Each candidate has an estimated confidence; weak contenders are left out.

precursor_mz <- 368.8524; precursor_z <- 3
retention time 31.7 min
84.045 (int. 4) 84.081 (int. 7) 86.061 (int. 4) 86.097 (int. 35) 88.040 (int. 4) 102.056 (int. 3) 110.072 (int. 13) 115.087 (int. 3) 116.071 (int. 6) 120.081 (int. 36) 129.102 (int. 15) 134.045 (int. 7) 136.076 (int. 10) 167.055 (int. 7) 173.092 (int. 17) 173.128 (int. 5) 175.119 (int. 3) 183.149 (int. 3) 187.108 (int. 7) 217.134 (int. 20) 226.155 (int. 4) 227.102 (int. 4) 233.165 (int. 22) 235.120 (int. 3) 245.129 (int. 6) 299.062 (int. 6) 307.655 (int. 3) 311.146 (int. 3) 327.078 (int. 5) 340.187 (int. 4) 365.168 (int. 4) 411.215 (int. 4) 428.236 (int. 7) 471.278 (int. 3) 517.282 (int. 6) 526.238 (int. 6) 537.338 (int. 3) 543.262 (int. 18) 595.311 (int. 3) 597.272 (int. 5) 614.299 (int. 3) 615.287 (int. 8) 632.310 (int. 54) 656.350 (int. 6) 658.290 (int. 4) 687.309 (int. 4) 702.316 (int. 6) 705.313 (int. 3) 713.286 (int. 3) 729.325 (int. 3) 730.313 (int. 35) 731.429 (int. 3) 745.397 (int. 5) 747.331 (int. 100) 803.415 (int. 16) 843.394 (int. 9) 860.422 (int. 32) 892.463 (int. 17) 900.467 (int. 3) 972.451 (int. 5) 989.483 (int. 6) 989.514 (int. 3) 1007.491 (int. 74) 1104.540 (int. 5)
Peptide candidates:
#1 FPGGSGTTRAGP, probability 85%
Elemental formula: C47H73N15O16
Theoretical neutral mass: 1103.5360 Da
Share of listed intensity explained: 19%
Neutral mass: 1103.535 Da
Residues whose order the peaks leave open: F1-P2, G3-A10
Ions assigned: {"116.071": "y1", "120.081": "imm F", "173.092": "y2", "217.134": "a2", "245.129": "b2", "687.309": "b8-H2O", "860.422": "y10", "972.451": "b11-NH3", "989.483": "b11", "1104.540": "precursor"}

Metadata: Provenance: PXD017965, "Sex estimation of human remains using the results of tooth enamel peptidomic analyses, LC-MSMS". Origin (species): Homo sapiens. Sample details: material: tooth enamel (archaeological remains). Was there a digestion step? No, the peptides were measured without protease treatment. MS instrument: Q Exactive.